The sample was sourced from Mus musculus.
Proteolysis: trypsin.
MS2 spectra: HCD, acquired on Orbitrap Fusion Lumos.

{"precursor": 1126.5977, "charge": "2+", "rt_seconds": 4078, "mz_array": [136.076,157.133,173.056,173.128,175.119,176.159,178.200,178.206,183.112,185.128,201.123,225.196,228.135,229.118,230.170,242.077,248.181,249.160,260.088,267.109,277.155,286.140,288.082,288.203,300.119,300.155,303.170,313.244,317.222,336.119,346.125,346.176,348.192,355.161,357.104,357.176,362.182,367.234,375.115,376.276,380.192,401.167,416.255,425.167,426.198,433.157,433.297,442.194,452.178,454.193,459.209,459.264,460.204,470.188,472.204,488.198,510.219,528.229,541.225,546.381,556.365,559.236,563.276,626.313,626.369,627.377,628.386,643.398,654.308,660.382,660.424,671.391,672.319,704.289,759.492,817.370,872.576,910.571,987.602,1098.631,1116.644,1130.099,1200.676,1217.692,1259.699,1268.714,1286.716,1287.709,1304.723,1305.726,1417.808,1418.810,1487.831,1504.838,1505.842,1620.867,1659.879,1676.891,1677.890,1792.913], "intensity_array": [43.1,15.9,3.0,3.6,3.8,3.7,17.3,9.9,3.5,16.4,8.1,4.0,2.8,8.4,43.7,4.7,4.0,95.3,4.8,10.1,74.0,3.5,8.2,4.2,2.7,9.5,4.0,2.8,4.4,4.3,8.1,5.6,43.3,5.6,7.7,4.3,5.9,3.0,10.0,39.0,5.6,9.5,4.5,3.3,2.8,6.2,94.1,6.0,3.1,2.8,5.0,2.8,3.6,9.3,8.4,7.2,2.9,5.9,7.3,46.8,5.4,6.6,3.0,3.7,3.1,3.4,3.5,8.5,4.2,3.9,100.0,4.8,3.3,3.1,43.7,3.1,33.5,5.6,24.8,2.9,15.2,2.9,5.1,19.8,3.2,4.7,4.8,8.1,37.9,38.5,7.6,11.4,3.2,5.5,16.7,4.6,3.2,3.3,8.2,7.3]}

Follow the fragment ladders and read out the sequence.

The precursor's neutral mass is 2251.181 Da, given m/z 1126.5977 and charge 2+.

We read the y series from the C-terminus, starting from water plus a proton (19.018):
y1 376.276: +357.258 = K(+229.16)
y2 433.297: +57.021 = G
y3 546.381: +113.084 = L/I
y4 660.424: +114.043 = N
y5 759.492: +99.068 = V
y6 872.576: +113.084 = L/I
y7 987.602: +115.026 = D
y8 1116.644: +129.042 = E
y9 1217.692: +101.048 = T
y10 1304.723: +87.031 = S
y11 1417.808: +113.085 = L/I
y12 1504.838: +87.030 = S
y14 1676.891: +172.053 = a gap that could be D + G
The last y ion falls 575.30 short of MH+, which corresponds to an unresolved gap

The b ladder begins at 1.007 (a proton) and is read from the N-terminus:
b2 277.155: +276.148 = a gap that could be L/I + Y
b3 348.192: +71.037 = A

The complement of y 1676.891 lies 228.11 from b 348.192: a gap that could be D + L/I, or E + V, or M + P

These singly charged ions give only part of the sequence: <276.148>A<228.11><172.053>SLSTEDLVNLGK(+229.16). Mass does not tell L from I, so L stands for either.

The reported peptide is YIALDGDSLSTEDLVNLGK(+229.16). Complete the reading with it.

YI accounts for the 276.148 gap (calc. 276.147).
LD accounts for the 228.11 gap (calc. 228.111).
GD accounts for the 172.053 gap (calc. 172.048).
Calculated mass 2251.179 Da; observed 2251.181 Da.

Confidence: 0.99
Explained peaks:
| m/z | ion |
|---|---|
| 660.424 | y4 |
| 249.160 | a2 |
| 433.297 | y2 |
| 277.155 | b2 |
| 546.381 | y3 |
| 759.492 | y5 |
| 230.170 | cleaved tag |
| 348.192 | b3 |
| 136.076 | imm(Y) |
| 376.276 | y1 |
| 1305.726 | y10 isotope |
| 1304.723 | y10 |
| 872.576 | y6 |
| 987.602 | y7 |
| 1217.692 | y9 |
| 185.128 | int. IA |
| 157.133 | int. IA-28 |
| 1116.644 | y8 |
| 1418.810 | y11 isotope |
| 375.115 | int. DGDS |
| 300.155 | int. ALD |
| 401.167 | int. LDGD |
| 643.398 | y4-17 |
| 229.118 | int. LD |
| 288.082 | int. DGD |
| 1287.709 | y10-17 |
| 346.125 | int. TED |
| 201.123 | int. SL |
| 1417.808 | y11 |
| 433.157 | int. STED |
| 1504.838 | y12 |
| 1200.676 | y9-17 |
| 459.209 | int. TEDL |
| 260.088 | int. GDS |
| 1286.716 | y10-18 |
| 242.077 | int. GDS-18 |
| 357.176 | int. ALDG |
| 173.128 | int. SL-28 |
| 183.112 | int. SL-18 |
| 286.140 | int. LDG |
| 1676.891 | y14 |
| 817.370 | b8-18 |
| 173.056 | int. DG |
| 1098.631 | y8-18 |
| 228.135 | int. NL |